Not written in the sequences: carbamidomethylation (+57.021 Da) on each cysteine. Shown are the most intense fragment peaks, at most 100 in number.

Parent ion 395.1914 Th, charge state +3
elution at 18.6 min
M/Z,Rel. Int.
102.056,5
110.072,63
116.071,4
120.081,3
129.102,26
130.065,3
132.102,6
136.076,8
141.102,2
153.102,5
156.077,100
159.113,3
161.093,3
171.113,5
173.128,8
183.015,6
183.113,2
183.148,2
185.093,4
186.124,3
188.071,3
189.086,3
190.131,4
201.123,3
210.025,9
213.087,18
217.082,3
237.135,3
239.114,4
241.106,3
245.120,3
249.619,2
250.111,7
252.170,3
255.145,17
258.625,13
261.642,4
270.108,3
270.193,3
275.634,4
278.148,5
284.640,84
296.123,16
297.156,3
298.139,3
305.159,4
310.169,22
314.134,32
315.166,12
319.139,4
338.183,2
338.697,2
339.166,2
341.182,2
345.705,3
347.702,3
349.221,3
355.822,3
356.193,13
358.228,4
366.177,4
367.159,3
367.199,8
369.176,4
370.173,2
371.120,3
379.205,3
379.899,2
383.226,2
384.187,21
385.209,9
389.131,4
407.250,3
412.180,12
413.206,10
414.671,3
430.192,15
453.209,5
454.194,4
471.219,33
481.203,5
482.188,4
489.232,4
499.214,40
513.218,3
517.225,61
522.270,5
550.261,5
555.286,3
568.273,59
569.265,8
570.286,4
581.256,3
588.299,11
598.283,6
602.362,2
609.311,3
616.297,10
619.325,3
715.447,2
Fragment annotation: imm(E) (102.056) | imm(H) (110.072) | y1 (156.077) | int TV-CO (173.128) | int TV-H2O (183.113) | int PD-CO (185.093) | b2 (186.124) | int DT-CO (189.086) | int TV (201.123) | int PD (213.087) | int DT (217.082) | y2-H2O (237.135) | b5-H2O++ (250.111) | y2 (255.145) | y5-H2O++ (275.634) | y5++ (284.640) | int PDT-H2O (296.123) | b3-H2O (297.156) | b3-NH3 (298.139) | int PDT (314.134) | b3 (315.166) | y3-H2O (338.183) | y3 (356.193) | int GEDS (389.131) | b4-H2O (412.180) | int VPDT (413.206) | b4 (430.192) | y4-H2O (453.209) | y4 (471.219) | a5 (489.232) | b5-H2O (499.214) | b5 (517.225) | y5-H2O (550.261) | y5 (568.273) | a6 (588.299) | b6-H2O (598.283) | b6 (616.297)
Candidates:
1. KGEDSVPDTVH (almost certain, 99%)
Modifications: none; Theoretical neutral mass: 1182.5517 Da; Explained intensity: 69%; Bond coverage: 9 of 10; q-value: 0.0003; From protein: ATP-dependent RNA helicase DDX1 (DDX1, Q92499); Protein positions: 432-442; Species: Homo sapiens; Precursor neutral mass: 1182.552 Da; Termini: one end was not made by the enzyme; Residues the ladder does not order: K1-G2

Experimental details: Source species: Homo sapiens. Sample details: material: prefrontal cortex, sarkosyl-insoluble filament extract; clinical group: FTLD-TDP type C; extract: sarkosyl-insoluble, chymotrypsin digest; fraction: 1. enzyme=chymotrypsin. Fragment spectra were generated by HCD and measured on Q Exactive Plus.